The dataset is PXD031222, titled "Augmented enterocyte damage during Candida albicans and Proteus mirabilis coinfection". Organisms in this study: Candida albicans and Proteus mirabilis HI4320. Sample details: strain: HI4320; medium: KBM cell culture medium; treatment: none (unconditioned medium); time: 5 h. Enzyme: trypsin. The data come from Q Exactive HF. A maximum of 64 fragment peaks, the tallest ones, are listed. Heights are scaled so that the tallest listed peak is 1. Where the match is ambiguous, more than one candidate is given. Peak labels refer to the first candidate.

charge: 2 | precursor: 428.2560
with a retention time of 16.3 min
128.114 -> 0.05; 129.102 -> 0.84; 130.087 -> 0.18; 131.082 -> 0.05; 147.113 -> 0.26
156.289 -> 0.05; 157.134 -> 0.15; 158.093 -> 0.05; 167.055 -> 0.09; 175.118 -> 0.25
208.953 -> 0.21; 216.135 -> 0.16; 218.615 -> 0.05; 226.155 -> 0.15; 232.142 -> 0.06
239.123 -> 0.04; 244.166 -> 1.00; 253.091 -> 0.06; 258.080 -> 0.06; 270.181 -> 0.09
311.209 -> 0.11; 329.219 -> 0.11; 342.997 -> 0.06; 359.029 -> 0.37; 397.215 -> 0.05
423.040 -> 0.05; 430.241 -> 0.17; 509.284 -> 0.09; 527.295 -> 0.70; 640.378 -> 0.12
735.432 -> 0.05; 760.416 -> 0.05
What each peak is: 175.118: y(1) +R; 430.241: y(4) +PAS; 527.295: y(5) +P; 640.378: y(6) +L; 216.135: b(2) +SK; 329.219: b(3) +L; 158.093: y(1)-NH3; 509.284: y(5)-H2O; 311.209: b(3)-H2O
First choice: SKLPPASR
Est. probability: 0.99
Lower-ranked matches: none
Theoretical neutral mass: 854.4974 Da
Precursor error: +0.1 ppm
Matched intensity: 31%
Bonds covered: 4 of 7
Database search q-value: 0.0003
Neutral mass: 854.497 Da
Order not fixed by the main ion series: S1-K2, P5-S7